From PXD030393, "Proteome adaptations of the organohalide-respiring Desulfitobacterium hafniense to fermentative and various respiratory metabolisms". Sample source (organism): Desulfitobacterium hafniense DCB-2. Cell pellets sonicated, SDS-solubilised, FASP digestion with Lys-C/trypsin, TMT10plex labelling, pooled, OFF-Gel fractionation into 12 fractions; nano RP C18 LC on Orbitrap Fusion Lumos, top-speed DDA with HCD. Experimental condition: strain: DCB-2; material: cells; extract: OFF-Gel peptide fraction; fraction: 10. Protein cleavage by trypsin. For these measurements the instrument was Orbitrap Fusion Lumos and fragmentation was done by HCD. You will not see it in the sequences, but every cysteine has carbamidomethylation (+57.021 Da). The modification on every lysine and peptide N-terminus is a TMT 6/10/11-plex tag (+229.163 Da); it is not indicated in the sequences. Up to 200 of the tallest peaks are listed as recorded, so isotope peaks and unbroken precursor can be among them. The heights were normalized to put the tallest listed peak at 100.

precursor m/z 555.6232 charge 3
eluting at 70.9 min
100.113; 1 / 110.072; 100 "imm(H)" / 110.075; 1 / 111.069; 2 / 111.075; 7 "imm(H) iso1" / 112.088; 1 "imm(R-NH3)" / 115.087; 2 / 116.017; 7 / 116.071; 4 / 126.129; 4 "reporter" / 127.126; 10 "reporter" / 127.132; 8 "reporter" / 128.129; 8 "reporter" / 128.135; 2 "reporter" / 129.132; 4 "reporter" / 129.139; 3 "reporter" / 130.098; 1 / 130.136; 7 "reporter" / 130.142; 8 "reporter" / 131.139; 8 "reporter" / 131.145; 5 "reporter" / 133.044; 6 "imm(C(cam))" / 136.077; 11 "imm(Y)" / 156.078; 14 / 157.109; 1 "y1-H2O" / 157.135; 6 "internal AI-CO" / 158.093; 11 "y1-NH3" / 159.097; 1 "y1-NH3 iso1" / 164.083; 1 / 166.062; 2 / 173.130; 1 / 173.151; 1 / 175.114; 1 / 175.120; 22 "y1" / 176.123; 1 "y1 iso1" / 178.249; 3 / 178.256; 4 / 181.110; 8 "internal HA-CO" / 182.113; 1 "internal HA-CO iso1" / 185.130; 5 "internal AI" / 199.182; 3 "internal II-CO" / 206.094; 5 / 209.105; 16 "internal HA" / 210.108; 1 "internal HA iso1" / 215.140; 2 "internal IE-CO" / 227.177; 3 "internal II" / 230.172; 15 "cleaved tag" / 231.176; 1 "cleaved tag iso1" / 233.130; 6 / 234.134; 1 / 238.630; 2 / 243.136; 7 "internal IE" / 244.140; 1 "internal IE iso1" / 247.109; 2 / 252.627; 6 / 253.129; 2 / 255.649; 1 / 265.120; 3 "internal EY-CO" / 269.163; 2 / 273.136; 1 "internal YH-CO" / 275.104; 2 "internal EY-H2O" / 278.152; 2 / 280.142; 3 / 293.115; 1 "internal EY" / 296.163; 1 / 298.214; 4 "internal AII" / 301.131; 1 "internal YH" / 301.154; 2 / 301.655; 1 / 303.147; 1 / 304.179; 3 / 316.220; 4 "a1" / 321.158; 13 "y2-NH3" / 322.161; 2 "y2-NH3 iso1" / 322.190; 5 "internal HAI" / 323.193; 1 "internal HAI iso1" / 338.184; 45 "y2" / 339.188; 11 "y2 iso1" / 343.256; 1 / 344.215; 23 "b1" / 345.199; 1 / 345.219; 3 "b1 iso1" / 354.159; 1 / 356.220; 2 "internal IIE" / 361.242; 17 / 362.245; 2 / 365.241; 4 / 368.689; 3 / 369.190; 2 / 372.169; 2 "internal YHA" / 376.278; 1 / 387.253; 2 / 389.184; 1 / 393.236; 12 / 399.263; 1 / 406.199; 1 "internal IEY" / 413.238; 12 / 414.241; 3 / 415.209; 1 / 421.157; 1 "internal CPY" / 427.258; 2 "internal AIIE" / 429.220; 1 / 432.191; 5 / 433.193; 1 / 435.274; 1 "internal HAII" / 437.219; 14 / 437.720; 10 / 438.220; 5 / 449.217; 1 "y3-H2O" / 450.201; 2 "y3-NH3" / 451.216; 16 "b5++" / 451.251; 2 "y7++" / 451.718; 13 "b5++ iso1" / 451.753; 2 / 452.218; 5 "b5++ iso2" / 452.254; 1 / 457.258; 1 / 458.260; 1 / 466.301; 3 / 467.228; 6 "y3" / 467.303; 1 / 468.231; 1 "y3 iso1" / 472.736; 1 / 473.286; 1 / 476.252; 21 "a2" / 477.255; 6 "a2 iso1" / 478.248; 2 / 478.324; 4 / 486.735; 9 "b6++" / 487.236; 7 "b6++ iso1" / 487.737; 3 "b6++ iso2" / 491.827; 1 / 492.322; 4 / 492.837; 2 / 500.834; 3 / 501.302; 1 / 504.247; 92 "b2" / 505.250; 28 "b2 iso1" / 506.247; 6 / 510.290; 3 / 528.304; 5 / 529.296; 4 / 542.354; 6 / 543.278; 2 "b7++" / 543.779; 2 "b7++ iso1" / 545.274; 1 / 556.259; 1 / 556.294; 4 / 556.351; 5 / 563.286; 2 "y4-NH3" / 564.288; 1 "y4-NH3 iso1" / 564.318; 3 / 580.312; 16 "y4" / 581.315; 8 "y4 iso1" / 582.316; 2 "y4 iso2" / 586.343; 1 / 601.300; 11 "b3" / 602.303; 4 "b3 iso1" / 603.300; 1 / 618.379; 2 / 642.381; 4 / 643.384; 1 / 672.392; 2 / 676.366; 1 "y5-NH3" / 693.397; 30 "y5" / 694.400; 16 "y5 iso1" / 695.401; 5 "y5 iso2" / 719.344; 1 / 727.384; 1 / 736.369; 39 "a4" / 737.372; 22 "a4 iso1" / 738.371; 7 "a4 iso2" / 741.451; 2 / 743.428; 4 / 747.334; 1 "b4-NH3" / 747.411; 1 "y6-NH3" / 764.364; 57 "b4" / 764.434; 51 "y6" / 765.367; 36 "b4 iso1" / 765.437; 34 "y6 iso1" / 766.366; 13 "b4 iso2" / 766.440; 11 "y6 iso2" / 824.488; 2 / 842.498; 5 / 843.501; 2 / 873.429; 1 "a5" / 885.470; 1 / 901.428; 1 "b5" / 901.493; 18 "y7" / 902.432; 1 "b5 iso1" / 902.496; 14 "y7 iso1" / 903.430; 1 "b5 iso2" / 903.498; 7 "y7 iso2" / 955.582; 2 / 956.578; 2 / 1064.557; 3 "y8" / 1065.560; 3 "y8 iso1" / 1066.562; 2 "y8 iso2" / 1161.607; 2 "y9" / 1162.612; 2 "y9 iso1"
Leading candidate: NCPYHAIIEYR
Confidence: 99%
PTMs: only the fixed ones
Elemental formula: C72[13C]4H114N19[15N]O20S
Monoisotopic mass: 1663.8344 Da
Precursor mass error: +8.1 ppm
Cleavages seen: 10 of 10
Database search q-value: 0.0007
Taxon: Desulfitobacterium hafniense
Observed mass: 1663.848 Da
Stretches of unproven order: none